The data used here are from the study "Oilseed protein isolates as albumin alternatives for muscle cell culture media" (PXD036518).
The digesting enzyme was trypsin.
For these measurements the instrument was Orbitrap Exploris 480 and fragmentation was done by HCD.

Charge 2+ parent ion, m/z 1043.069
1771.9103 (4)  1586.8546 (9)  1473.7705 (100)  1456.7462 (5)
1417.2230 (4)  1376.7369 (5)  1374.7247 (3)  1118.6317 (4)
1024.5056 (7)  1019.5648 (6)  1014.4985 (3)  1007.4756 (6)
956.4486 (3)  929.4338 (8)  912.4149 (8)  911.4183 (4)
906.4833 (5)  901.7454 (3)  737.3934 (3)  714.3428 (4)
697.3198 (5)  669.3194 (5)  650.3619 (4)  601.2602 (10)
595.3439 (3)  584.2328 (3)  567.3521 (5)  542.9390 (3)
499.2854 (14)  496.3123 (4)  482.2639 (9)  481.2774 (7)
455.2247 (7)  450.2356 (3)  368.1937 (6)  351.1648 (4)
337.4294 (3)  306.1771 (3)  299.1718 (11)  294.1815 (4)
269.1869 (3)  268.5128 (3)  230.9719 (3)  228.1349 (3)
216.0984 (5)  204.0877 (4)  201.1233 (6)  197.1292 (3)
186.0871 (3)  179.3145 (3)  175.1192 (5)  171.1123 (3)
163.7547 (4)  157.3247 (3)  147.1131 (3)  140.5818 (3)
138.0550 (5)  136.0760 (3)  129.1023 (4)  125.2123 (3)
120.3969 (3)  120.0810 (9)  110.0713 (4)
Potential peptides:
#1 SLLNALPEEVIQQTFNLR [99%]
PTMs: none | Chemical formula: C93H153N25O29 | Theoretical neutral mass: 2084.1266 Da | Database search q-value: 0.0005 | Species: Glycine max | Measured neutral mass: 2084.123 Da | Peptide ends: one end was not made by the enzyme | Residues the ladder does not order: S1-L2, L3-A5, P7-E9, T14-L17
Ion assignments: {"120.08": "Imm-F", "175.12": "y1", "186.09": "int. NA", "201.12": "b2", "228.13": "int. LN", "299.17": "int. LNA", "481.28": "b5-H2O", "482.26": "b5-NH3", "499.29": "b5", "595.34": "b6-NH3", "650.36": "y5", "737.39": "y12^2", "906.48": "y7", "1019.56": "y8", "1118.63": "y9", "1456.75": "y12-NH3", "1473.77": "y12", "1586.85": "y13"}